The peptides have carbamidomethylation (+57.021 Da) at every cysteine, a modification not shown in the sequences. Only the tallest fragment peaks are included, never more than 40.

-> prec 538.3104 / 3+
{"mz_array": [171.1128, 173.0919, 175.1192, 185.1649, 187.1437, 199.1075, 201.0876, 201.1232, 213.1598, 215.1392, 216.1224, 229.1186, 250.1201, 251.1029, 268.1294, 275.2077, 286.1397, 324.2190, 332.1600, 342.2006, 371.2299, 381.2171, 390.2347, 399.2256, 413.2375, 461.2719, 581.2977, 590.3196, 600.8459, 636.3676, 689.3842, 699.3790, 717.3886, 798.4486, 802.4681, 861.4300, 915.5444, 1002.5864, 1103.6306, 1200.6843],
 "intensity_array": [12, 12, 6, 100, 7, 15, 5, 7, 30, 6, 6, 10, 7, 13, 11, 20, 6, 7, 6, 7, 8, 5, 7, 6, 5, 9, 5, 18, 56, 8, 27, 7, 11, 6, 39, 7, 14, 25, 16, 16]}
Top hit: LVEAPTSIIVEADKK
Posterior probability: 99%
Not ruled out: none found
Modifications: none | Molecular formula: C72H125N17O24 | Theoretical neutral mass: 1611.9083 Da | Source protein: SMP-LTD domain-containing protein (RvY_13997-1, A0A1D1VRK0) | Residues: 199-213 | Measured neutral mass: 1611.909 Da | Order not shown by the fragments: L1-V2
Annotation: {"171.11": "int. PT-CO", "173.09": "int. EA-CO", "185.16": "a2", "199.11": "int. PT", "201.09": "int. EA", "201.12": "int. SI", "213.16": "b2", "229.12": "int. VE", "268.13": "int. PTS-H2O", "275.21": "y2", "286.14": "int. PTS", "342.20": "b3", "390.23": "y3", "399.23": "int. PTSI", "413.24": "b4", "461.27": "y4", "590.32": "y5", "600.85": "y11 2+", "636.37": "y12 2+", "689.38": "y6", "802.47": "y7", "915.54": "y8", "1002.59": "y9", "1103.63": "y10", "1200.68": "y11"}

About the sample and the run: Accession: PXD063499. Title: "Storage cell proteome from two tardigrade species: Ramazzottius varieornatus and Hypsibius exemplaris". Species listed for the study: Ramazzottius varieornatus and Hypsibius exemplaris. Conditions of this sample: material: storage cells; treatment: starved 48 h. The proteins were cleaved with trypsin. For these measurements the instrument was Orbitrap Exploris 480 and fragmentation was done by HCD.